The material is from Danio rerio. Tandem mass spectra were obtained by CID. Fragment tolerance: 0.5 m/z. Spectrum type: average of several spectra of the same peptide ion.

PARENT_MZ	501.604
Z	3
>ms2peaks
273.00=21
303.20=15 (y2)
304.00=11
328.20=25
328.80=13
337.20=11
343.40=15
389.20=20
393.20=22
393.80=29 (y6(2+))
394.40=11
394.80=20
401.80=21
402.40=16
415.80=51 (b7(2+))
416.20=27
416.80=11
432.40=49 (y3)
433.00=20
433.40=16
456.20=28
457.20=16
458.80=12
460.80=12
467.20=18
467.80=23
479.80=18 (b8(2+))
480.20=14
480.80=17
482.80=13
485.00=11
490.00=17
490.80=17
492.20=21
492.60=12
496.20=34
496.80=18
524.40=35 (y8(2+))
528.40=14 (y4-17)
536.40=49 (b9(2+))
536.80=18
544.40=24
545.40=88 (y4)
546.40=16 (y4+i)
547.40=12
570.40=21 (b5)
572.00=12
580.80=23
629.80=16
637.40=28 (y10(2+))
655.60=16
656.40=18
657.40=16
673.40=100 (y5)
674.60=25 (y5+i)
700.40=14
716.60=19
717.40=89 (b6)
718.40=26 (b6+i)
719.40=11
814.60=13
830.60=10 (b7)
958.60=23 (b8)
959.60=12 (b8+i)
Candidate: NDLLNFIQLEQR - 99%
Modifications: none
Molecular formula: C66H107N19O21
Theoretical neutral mass: 1501.7889 Da
Matched intensity: 47%
Backbone bonds with an ion: 8 of 11
Residues the ladder does not order: N1-D2, Q11-R12